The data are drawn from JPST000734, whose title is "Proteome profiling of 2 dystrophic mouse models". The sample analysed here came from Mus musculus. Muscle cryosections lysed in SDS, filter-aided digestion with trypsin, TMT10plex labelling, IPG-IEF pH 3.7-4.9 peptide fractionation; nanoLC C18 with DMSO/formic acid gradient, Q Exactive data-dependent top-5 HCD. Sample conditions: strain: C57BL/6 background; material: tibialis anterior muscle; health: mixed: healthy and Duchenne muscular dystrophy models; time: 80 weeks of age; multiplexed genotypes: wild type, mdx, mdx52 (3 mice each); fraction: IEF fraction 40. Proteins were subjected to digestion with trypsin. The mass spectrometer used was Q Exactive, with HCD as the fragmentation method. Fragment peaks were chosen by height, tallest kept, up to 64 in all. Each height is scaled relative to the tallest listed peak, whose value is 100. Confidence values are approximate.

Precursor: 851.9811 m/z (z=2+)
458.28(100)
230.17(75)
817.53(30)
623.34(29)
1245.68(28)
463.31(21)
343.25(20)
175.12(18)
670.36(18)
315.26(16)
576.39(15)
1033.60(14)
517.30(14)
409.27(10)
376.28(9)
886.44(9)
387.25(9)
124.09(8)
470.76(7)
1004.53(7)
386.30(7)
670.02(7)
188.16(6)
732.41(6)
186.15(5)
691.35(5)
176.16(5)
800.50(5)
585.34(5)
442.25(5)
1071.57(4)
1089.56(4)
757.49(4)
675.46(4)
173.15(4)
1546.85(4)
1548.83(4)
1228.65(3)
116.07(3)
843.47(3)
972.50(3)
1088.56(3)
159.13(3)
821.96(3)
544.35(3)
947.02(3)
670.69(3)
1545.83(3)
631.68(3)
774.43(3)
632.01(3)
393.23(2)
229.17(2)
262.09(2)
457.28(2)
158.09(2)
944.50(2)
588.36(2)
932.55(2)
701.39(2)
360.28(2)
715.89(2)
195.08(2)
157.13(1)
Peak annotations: y(1) +R 175.12 | y(4) +K[+229.1629]WV 817.53 | y(5) +D 932.55 | y(6) +T 1033.60 | y(6)^2 517.30 | y(8) +PD 1245.68 | y(8)^2 623.34 | b(1) +[+229.1629]-L 343.25 | b(2) +D 458.28 | b(4) +PD 670.36 | b(6) +TD 886.44 | y(1)-17 158.09 | y(4)-17 800.50 | y(8)-17 1228.65 | a(1) 315.26 | precursor-17^2 843.47 | internal K[+229.1629]W 544.35 | internal PDTDK[+229.1629]W 972.50 | intact tag 230.17
Interpretation: [+229.1629]-LDPDTDK[+229.1629]WVR
ID confidence: 0.99
Molecular formula: C71[13C]8H125N17[15N]2O22
Theoretical neutral mass: 1701.9456 Da
Cleavages seen: 6 of 9
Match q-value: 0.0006